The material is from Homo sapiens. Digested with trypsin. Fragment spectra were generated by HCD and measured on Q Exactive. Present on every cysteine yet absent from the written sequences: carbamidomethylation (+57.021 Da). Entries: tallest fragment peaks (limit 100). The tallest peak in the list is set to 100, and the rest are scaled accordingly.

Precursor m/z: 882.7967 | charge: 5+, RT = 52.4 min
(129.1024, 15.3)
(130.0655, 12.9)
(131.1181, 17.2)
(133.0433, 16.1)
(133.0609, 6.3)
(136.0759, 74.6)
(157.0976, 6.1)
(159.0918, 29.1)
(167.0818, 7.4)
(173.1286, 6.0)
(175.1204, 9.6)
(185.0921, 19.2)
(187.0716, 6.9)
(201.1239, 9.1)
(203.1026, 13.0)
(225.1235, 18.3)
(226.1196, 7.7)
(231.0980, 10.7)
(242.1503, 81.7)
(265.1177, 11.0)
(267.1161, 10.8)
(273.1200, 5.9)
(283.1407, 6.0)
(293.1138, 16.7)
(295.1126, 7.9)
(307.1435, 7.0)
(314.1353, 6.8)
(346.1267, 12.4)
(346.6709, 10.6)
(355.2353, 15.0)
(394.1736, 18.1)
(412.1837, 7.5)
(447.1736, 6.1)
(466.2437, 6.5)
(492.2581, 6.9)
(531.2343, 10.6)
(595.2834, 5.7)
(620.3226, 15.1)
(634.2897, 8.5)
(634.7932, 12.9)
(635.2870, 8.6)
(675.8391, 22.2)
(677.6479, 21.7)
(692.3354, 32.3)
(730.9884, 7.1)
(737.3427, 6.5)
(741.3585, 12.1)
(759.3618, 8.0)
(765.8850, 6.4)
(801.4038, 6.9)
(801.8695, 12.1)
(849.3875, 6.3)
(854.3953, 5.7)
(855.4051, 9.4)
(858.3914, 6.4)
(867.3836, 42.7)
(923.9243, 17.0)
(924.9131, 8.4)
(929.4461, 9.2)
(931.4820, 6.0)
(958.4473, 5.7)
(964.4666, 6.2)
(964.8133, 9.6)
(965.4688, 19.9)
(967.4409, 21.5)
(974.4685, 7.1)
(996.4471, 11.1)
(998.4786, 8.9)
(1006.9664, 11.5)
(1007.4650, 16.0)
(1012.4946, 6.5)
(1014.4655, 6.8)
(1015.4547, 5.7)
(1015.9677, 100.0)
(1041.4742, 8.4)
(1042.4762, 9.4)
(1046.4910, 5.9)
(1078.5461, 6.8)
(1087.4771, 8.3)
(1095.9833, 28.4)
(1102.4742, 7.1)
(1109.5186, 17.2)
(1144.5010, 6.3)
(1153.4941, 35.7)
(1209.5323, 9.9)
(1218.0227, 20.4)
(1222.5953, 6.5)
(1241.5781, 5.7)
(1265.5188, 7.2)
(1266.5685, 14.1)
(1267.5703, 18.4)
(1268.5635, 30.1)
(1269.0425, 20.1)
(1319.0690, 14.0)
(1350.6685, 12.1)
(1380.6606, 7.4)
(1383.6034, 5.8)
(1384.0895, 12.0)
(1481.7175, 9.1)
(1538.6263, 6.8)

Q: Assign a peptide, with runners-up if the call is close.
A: IQIFEKGDFSGQMYETTEDCPSIMEQ[Deamidated]FHMREIHSCK - fairly high, 90%

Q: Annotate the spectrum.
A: 307.1435 [y2]; 394.1736 [y3]; 531.2343 [y4]; 737.3427 [y11^2+]; 801.8695 [y12^2+]; 867.3836 [y13^2+]; 923.9243 [y14^2+]; 967.4409 [y15^2+]; 1015.9677 [y16^2+]; 677.6479 [y16^3+]; 1095.9833 [y17^2+]; 730.9884 [y17^3+]; 1153.4941 [y18^2+]; 1218.0227 [y19^2+]; 1319.0690 [y21^2+]; 1383.6034 [y22^2+]; 242.1503 [b2]; 355.2353 [b3]; 931.4820 [b8]; 466.2437 [b8^2+]; 1078.5461 [b9]; 1222.5953 [b11]; 1350.6685 [b12]; 675.8391 [b12^2+]; 1481.7175 [b13]; 741.3585 [b13^2+]; 129.1024 [y1-18]; 958.4473 [y15-18^2+]; 1006.9664 [y16-18^2+]; 1007.4650 [y16-17^2+]; 1087.4771 [y17-17^2+]; 1144.5010 [y18-18^2+]; 225.1235 [b2-17]; 157.0976 [int. PS-28]; 167.0818 [int. PS-18]; 173.1286 [int. SI-28]; 185.0921 [int. PS]; 201.1239 [int. SI]; 203.1026 [int. TT]; 231.0980 [int. ET]; 265.1177 [int. YE-28]; 267.1161 [int. MY-28]; 273.1200 [int. SGQ]; 293.1138 [int. YE]; 295.1126 [int. MY]; 346.1267 [int. TED]; 447.1736 [int. TTED]; 133.0433 [immonium C(cam)]; 136.0759 [immonium Y]

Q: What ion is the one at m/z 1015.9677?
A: The annotation at m/z 1015.9677 is y16^2+, which stands for the last 16 residues (PSIMEQFHMREIHSCK), charge 2+.

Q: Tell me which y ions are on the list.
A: y2, y3, y4, y11, y12, y13, y14, y15, y16, y17, y18, y19, y21 and y22.